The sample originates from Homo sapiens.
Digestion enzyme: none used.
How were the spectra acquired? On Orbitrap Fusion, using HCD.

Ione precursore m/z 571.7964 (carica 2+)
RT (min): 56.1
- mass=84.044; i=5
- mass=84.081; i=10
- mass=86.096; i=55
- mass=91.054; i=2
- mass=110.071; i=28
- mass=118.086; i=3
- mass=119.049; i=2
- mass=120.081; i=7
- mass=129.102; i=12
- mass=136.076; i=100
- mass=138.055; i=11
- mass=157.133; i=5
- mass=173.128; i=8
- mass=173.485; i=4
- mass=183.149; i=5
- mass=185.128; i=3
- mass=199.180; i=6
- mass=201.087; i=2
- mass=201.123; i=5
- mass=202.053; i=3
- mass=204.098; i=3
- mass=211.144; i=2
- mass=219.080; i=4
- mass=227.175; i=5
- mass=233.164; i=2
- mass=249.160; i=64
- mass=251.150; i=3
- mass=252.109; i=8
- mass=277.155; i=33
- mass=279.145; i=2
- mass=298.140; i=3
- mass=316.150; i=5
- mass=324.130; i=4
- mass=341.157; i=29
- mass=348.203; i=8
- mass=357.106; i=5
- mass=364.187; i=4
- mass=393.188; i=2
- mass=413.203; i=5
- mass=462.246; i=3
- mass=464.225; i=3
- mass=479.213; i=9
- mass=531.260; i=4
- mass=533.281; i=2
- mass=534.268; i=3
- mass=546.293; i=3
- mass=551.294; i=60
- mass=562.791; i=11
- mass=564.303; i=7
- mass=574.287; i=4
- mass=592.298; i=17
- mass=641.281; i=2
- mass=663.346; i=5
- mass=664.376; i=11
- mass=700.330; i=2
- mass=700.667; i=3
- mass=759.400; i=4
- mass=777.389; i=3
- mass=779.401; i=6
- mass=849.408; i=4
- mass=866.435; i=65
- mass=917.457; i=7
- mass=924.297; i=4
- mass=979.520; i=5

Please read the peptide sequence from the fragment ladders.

The precursor has m/z 571.7964 and charge 2+, which gives a neutral mass of 1141.578 Da.

The y-ion series, read from the C-terminus, with a start of 19.018 (water plus a proton):
y2 204.098: +185.080 = a gap, perhaps A + N, or G + Q
y3 341.157: +137.059 = H
y5 551.294: +210.137 = a gap, perhaps L/I + P
y6 664.376: +113.082 = L/I
y7 779.401: +115.025 = D
y8 866.435: +87.034 = S
y9 979.520: +113.085 = L/I
MH+ - last y ion: 163.07 = Y

The b-ion series, read from the N-terminus, with a start of 1.007 (one proton):
b2 277.155: +276.148 = a gap, perhaps L/I + Y
b3 364.187: +87.032 = S
b4 479.213: +115.026 = D
b5 592.298: +113.085 = L/I

The steps fix YLSDL[gap 210.137]H[gap 185.080], where a mass stands for residues that they leave open. Each L may be isoleucine.

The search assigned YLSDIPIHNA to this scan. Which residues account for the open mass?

PI accounts for the 210.137 gap (calc. 210.137).
NA accounts for the 185.080 gap (calc. 185.080).
Calculated mass 1141.577 Da; observed 1141.578 Da.

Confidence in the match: 0.99
Peak labels: 86.10 is immonium L/I, 110.07 is immonium H, 136.08 is immonium Y, 173.13 is internal LS-CO, 183.15 is internal IP-CO, 201.12 is internal LS, 204.10 is y2, 211.14 is internal IP, 249.16 is a2, 251.15 is internal IH, 252.11 is internal HN, 277.16 is b2, 298.14 is internal LSD-H2O, 316.15 is internal LSD, 324.13 is y3-NH3, 341.16 is y3, 348.20 is internal PIH, 364.19 is b3, 413.20 is internal SDIP, 462.25 is internal PIHN, 479.21 is b4, 534.27 is y5-NH3, 551.29 is y5, 562.79 is parent-H2O++, 564.30 is a5, 574.29 is b5-H2O, 592.30 is b5, 664.38 is y6, 779.40 is y7, 849.41 is y8-NH3, 866.44 is y8, 979.52 is y9